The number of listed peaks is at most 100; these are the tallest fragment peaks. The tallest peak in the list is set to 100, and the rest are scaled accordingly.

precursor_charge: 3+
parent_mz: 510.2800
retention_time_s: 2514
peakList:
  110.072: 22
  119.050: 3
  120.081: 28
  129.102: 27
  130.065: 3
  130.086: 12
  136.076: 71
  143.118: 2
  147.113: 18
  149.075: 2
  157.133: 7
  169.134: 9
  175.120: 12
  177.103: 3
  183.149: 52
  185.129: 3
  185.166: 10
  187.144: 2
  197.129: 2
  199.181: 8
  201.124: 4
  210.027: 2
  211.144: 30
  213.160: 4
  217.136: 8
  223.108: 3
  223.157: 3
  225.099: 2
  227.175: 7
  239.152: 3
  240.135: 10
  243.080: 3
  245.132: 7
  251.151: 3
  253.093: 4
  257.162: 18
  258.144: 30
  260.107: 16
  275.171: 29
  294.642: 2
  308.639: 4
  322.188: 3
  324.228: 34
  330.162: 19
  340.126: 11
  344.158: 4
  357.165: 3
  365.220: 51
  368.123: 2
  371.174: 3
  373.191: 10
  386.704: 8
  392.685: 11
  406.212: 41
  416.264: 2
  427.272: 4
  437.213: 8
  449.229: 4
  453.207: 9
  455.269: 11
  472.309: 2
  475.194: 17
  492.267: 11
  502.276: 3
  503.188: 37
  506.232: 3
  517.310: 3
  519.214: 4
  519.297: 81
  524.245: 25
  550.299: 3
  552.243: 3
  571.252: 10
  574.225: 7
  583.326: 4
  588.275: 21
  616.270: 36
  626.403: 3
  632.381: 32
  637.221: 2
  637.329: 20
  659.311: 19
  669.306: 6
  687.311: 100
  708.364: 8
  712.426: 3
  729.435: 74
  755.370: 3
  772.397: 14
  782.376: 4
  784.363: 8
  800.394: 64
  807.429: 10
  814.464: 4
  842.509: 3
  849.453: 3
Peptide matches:
* YSDHIALPILMQK, probability 99%
Modifications: none
Theoretical neutral mass: 1527.8119 Da
Mass error: +4.1 ppm
Explained intensity: 79%
Backbone bonds with an ion: 9 of 12
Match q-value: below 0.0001
Stretches of unproven order: Y1-H4
Fragment ions:
* 110.072 = H immonium
* 129.102 = y1-H2O
* 130.086 = y1-NH3
* 136.076 = Y immonium
* 147.113 = y1
* 157.133 = int(IA-CO)
* 183.149 = int(LP-CO)
* 185.129 = int(IA)
* 199.181 = int(IL-CO)
* 211.144 = int(LP)
* 217.136 = int(LM-CO)
* 223.108 = a2
* 223.157 = int(HI-CO)
* 225.099 = int(DH-CO)
* 227.175 = int(IL)
* 245.132 = int(LM)
* 251.151 = int(HI)
* 253.093 = int(DH)
* 257.162 = y2-H2O
* 258.144 = y2-NH3
* 260.107 = int(MQ)
* 275.171 = y2
* 308.639 = b5++
* 322.188 = int(HIA)
* 324.228 = int(LPI)
* 340.126 = int(SDH)
* 344.158 = b6++
* 365.220 = y6++
* 373.191 = int(LMQ)
* 406.212 = y3
* 437.213 = int(DHIA)
* 449.229 = b8++
* 453.207 = int(SDHI)
* 455.269 = int(PILM)
* 475.194 = a4
* 502.276 = y4-NH3
* 503.188 = b4
* 519.297 = y4
* 583.326 = int(PILMQ)
* 588.275 = a5
* 616.270 = b5
* 632.381 = y5
* 659.311 = a6
* 669.306 = b6-H2O
* 687.311 = b6
* 729.435 = y6
* 772.397 = a7
* 782.376 = b7-H2O
* 800.394 = b7
* 842.509 = y7

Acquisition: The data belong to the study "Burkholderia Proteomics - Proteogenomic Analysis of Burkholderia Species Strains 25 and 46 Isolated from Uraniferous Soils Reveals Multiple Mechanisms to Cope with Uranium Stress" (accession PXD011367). Sample origin: Burkholderia sp. H5.7(2011). The sample: strain: SRS-46; genome: SAMN08567954; material: cells; treatment: untreated (no uranium); dose: 0 µM uranium; time: 1 day; medium: 4 M medium with 0.04% yeast extract. The digestion used trypsin. Acquisition instrument: Q Exactive.